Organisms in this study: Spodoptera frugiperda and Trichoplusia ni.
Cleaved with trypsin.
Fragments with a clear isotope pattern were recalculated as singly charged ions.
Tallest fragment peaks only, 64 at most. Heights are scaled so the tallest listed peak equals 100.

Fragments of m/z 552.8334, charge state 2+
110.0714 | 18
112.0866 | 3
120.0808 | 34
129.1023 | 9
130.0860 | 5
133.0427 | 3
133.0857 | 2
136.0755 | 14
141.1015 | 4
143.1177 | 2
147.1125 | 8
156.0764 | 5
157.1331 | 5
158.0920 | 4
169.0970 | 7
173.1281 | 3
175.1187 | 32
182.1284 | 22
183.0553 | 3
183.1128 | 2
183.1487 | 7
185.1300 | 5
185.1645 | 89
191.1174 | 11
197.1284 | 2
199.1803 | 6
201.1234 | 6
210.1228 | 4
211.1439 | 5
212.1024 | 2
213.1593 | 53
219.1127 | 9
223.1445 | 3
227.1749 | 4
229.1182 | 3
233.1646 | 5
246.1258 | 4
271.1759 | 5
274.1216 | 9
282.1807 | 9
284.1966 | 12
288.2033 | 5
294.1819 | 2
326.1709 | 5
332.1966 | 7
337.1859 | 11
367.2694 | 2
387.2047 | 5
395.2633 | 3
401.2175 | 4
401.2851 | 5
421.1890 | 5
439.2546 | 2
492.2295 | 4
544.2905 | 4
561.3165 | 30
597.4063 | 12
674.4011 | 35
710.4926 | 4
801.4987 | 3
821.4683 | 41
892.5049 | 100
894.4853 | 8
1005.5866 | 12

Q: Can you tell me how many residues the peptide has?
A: It has 9 residues.

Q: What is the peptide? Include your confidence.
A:
#1 VLAFLC(cam)ILR [0.99]

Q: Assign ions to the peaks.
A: 175.1187 (y1) | 288.2033 (y2) | 401.2851 (y3) | 561.3165 (y4) | 674.4011 (y5) | 821.4683 (y6) | 892.5049 (y7) | 1005.5866 (y8) | 213.1593 (b2) | 284.1966 (b3) | 158.0920 (y1-NH3) | 271.1759 (y2-NH3) | 544.2905 (y4-NH3) | 185.1645 (a2) | 157.1331 (internal LA-CO) | 185.1300 (internal LA) | 191.1174 (internal AF-CO) | 199.1803 (internal IL-CO) | 219.1127 (internal AF) | 227.1749 (internal IL) | 246.1258 (internal LC(cam)-CO) | 274.1216 (internal LC(cam)) | 332.1966 (internal LAF) | 387.2047 (internal LC(cam)I) | 421.1890 (internal FLC(cam)) | 492.2295 (internal AFLC(cam)) | 112.0866 (Imm-R-NH3) | 120.0808 (Imm-F) | 133.0427 (Imm-C(cam))

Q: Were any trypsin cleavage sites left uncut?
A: No.

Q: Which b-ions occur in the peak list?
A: b2 and b3.

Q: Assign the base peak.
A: m/z 892.5049 is due to y7, that is, the last 7 residues (AFLCILR), charge 1+.